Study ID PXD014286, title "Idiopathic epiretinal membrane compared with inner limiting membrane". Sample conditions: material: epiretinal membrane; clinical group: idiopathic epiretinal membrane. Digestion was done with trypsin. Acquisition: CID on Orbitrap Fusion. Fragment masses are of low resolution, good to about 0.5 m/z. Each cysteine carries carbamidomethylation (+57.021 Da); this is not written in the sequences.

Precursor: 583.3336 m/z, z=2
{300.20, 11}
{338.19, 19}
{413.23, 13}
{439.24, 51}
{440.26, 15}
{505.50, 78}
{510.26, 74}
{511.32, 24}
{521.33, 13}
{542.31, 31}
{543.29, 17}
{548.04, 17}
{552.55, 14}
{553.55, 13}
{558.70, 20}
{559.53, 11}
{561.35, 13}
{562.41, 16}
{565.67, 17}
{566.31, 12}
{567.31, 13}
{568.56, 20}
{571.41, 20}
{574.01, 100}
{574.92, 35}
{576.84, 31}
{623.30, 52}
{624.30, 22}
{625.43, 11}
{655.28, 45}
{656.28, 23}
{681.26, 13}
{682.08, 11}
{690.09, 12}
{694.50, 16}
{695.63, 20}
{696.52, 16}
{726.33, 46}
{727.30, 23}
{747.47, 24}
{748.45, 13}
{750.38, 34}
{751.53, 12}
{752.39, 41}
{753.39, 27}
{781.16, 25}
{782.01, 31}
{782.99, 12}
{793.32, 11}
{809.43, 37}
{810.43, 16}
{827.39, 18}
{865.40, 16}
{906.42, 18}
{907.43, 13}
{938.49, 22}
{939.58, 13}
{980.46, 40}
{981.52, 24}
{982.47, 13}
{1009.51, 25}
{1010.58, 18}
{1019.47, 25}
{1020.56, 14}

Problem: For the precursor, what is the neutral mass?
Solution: The m/z less the proton mass (1.00728), all multiplied by 2, is 1164.653 Da.

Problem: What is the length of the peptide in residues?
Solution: The peptide has 11 residues.

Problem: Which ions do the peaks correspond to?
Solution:
510.26,y4
694.50,y6 +IA
809.43,y7 +D
938.49,y8 +E
1009.51,y9 +A
505.50,y9 2+
793.32,b8
906.42,b9 +I
1019.47,b10 +L
567.31,b6-H2O
574.01,precursor-H2O 2+
511.32,y4 iso1
810.43,y7 iso1
907.43,b9 iso1
939.58,y8 iso1
1010.58,y9 iso1
1020.56,b10 iso1

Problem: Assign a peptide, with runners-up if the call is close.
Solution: GVAEDIAHILK [firm]

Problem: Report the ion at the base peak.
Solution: What appears at m/z 574.01 is precursor-H2O 2+, namely the whole peptide after loss of water.

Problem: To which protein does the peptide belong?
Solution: Retinol-binding protein 3 (RBP3, P10745), residues 237 to 247.

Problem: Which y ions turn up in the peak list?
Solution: y4, y6, y7, y8 and y9.